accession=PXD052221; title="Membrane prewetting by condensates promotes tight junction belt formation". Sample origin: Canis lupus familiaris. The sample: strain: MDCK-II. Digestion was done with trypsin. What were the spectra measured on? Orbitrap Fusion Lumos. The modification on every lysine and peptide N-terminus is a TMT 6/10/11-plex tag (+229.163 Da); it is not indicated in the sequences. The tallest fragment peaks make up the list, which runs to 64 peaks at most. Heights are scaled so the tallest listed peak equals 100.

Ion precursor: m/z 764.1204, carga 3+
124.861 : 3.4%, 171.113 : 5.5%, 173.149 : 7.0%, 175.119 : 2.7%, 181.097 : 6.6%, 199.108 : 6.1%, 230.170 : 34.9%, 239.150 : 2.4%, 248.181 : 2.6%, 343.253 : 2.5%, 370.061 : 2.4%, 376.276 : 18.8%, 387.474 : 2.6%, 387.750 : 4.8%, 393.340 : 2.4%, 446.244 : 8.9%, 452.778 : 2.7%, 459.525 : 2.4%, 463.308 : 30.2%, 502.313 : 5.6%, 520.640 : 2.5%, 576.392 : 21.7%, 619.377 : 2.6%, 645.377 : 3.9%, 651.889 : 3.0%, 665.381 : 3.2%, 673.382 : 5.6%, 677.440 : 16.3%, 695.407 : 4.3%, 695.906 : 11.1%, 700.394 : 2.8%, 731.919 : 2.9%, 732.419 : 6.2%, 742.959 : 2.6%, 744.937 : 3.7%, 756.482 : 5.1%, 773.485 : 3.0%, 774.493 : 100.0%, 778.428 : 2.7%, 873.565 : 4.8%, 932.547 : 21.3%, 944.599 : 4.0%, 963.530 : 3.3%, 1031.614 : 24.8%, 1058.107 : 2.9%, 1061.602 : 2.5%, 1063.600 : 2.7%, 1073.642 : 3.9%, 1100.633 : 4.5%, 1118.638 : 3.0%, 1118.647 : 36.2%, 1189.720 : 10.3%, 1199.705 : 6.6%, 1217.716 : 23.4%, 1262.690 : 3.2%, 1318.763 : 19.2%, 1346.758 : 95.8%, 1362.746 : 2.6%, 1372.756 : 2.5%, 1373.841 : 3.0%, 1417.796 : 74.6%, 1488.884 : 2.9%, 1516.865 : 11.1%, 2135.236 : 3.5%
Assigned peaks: y1 376.276 | y2 463.308 | y3 576.392 | y4 677.440 | y5 774.493 | y5(2+) 387.750 | y6 873.565 | y7 944.599 | y8 1073.642 | b2 446.244 | b4 932.547 | b5 1031.614 | b6 1118.647 | b7 1217.716 | b8 1346.758 | b9 1417.796 | b10 1516.865 | y5-H2O 756.482 | b6-H2O 1100.633 | b7-H2O 1199.705 | b9-H2O(2+) 700.394 | a7 1189.720 | a8 1318.763 | AV internal 171.113 | PT-H2O internal 181.097 | PT internal 199.108 | cleaved tag 230.170
Top candidate: TDKEVSVEAVPTLSK, almost certain
Modified residues: only the fixed ones
Calculated monoisotopic mass: 2289.3400 Da
Matched intensity: 82%
Backbone bonds with an ion: 12 of 14
Order not shown by the fragments: T1-D2, K3-E4